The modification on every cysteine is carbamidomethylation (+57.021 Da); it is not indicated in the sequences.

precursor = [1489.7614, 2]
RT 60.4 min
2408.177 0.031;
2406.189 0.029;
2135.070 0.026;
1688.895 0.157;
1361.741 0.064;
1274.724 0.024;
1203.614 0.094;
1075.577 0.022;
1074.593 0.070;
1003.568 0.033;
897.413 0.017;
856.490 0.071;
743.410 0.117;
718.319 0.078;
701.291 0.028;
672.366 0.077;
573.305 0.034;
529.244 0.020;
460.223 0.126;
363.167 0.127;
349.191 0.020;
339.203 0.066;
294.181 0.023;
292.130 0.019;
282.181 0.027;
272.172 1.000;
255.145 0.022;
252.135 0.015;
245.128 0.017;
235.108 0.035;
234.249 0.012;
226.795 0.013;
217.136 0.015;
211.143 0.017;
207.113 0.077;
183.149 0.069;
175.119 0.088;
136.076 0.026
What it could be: {"AYQPIPFSQSGNPVMSTVAFLASVVDPR": "99%"}
Modified residues: none
Chemical formula: C135H208N34O40S
Theoretical neutral mass: 2977.5008 Da
Precursor error: +2.5 ppm
Intensity explained: 88%
Protein match: SWI/SNF complex subunit SMARCC2 (SMARCC2, Q8TAQ2)
Species: Homo sapiens
Measured neutral mass: 2977.508 Da
Annotation: y2 at 272.172; y16 at 1688.895; b3 at 363.167; b4 at 460.223; y7 at 743.410; y23^2 at 1203.614; y1 at 175.119; a2 at 207.113; y6 at 672.366; y8 at 856.490; y10 at 1074.593; internal PI-CO at 183.149; internal QPI at 339.203; y13 at 1361.741; b2 at 235.108; b5 at 573.305; y9 at 1003.568; y23 at 2406.189; imm. Y at 136.076; y12 at 1274.724; y2-NH3 at 255.145; internal YQ at 292.130; internal PI at 211.143; internal PF at 245.128; internal PF-CO at 217.136

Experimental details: Sample species: Homo sapiens. Dissociation method: HCD.